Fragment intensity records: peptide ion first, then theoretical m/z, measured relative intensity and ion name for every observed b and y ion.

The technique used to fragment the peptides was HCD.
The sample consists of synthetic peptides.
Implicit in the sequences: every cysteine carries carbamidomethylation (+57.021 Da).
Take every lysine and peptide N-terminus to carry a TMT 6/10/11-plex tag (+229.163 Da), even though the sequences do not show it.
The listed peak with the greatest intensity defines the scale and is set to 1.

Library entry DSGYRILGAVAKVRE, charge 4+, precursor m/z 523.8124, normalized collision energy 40
148.060 (0.08) y1; 304.162 (0.04) y2; 345.197 (0.52) b1; 403.230 (0.04) y3; 404.711 (0.40) b5++; 416.266 (0.08) y5++; 432.229 (0.08) b2; 461.253 (0.08) b6++
465.800 (0.16) y6++; 489.251 (0.56) b3; 501.319 (0.12) y7++; 517.795 (0.04) b7++; 529.830 (1.00) y8++; 546.306 (0.24) b8++; 554.340 (0.08) y13+++; 564.007 (0.76) b12+++
581.825 (0.48) b9++; 583.351 (0.96) y14+++; 586.372 (0.84) y9++; 597.029 (0.32) b13+++; 631.359 (0.28) b10++; 642.914 (0.44) y10++; 652.314 (0.20) b4; 666.877 (0.12) b11++
831.525 (0.04) y5

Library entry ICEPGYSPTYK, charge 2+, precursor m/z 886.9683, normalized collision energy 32
343.254 (0.45) b1; 376.276 (1.00) y1; 503.285 (0.32) b2; 539.339 (0.20) y2; 571.308 (0.04) y8++; 632.328 (0.75) b3; 640.387 (0.04) y3; 715.845 (0.04) y10++
729.380 (0.06) b4; 737.440 (0.66) y4; 786.402 (0.16) b5; 824.472 (0.29) y5; 949.465 (0.24) b6; 987.535 (0.11) y6; 1036.497 (0.26) b7; 1044.556 (0.11) y7
1141.609 (0.87) y8; 1234.598 (0.07) b9; 1270.652 (0.08) y9; 1397.661 (0.09) b10; 1430.682 (0.29) y10

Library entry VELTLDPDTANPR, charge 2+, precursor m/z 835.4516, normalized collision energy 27
175.119 (0.01) y1; 272.172 (0.06) y2; 329.239 (0.13) b1; 386.215 (0.02) y3; 458.281 (0.14) b2; 558.299 (0.32) y5; 571.365 (0.08) b3; 672.413 (0.07) b4
770.379 (1.00) y7; 785.497 (0.06) b5; 885.406 (0.04) y8; 900.524 (0.89) b6; 998.490 (0.03) y9; 1099.538 (0.04) y10; 1112.604 (0.12) b8; 1212.622 (0.04) y11
1213.651 (0.04) b9; 1341.664 (0.05) y12; 1398.731 (0.03) b11

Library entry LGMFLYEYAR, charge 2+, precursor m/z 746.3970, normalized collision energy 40
175.119 (0.93) y1; 246.156 (0.15) y2; 343.254 (0.54) b1; 400.276 (0.38) b2; 409.219 (0.60) y3; 531.316 (0.55) b3; 538.262 (0.13) y4; 678.385 (1.00) b4
701.325 (0.12) y5; 791.469 (0.90) b5; 814.409 (0.11) y6; 954.532 (0.24) b6; 961.478 (0.14) y7; 1083.575 (0.40) b7; 1092.518 (0.06) y8; 1149.540 (0.36) y9
1317.675 (0.06) b9

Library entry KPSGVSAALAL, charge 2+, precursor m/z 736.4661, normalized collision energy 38
132.102 (0.03) y1; 203.139 (0.06) y2; 464.305 (0.08) b5++; 507.821 (0.30) b6++; 543.340 (0.69) b7++; 578.858 (1.00) b8++; 587.428 (0.09) b1; 635.400 (0.19) b9++
670.919 (0.05) b10++; 927.603 (0.01) b5; 1014.635 (0.01) b6; 1085.672 (0.02) b7; 1156.709 (0.03) b8

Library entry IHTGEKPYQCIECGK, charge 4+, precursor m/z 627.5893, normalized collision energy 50
240.660 (0.29) b2++; 291.184 (0.15) b3++; 297.168 (0.03) y3++; 319.695 (0.19) b4++; 343.254 (1.00) b1; 375.566 (0.24) b6+++; 376.276 (0.44) y1; 384.216 (0.17) b5++
407.917 (0.04) b7+++; 433.297 (0.85) y2; 480.313 (0.63) b2; 562.845 (0.48) b6++; 581.361 (0.11) b3; 593.328 (0.60) y3; 611.371 (0.04) b7++; 638.382 (0.13) b4
692.903 (0.07) b8++; 722.370 (0.37) y4; 756.932 (0.03) b9++; 767.425 (0.30) b5; 835.455 (0.04) y5; 995.485 (0.02) y6

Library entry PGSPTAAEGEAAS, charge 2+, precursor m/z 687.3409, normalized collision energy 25
177.087 (0.14) y2; 248.124 (0.17) y3; 434.188 (0.06) y5; 669.377 (0.28) b5; 740.414 (0.58) b6; 811.451 (0.97) b7; 940.494 (1.00) b8; 997.515 (0.25) b9
1126.558 (0.42) b10; 1197.595 (0.19) b11

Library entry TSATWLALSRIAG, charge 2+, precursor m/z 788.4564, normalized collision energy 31
260.160 (0.09) y3; 331.218 (0.71) b1; 416.262 (0.12) y4; 418.250 (0.28) b2; 489.287 (0.35) b3; 503.294 (0.19) y5; 590.335 (0.43) b4; 616.378 (0.19) y6
658.880 (1.00) b10++; 687.415 (0.40) y7; 715.422 (0.54) b11++; 750.940 (0.60) b12++; 776.414 (0.62) b5; 800.499 (0.36) y8; 889.498 (0.49) b6; 960.535 (0.59) b7
986.578 (0.31) y9; 1073.619 (0.22) b8; 1087.626 (0.40) y10; 1158.663 (0.20) y11; 1160.651 (0.13) b9; 1245.695 (0.49) y12

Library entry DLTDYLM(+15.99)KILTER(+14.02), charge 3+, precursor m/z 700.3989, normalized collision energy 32
189.135 (0.96) y1; 318.177 (0.05) y2; 345.197 (0.39) b1; 419.225 (0.09) y3; 458.281 (0.11) b2; 501.829 (0.10) y6++; 532.309 (0.08) y4; 559.329 (0.10) b3
575.347 (0.06) y7++; 631.889 (0.08) y8++; 645.393 (0.09) y5; 674.356 (1.00) b4; 713.420 (0.72) y9++; 727.902 (0.23) b8++; 784.444 (0.20) b9++; 837.419 (0.15) b5
840.986 (0.17) b10++; 878.000 (0.19) y12++; 950.503 (0.08) b6; 956.031 (0.30) b12++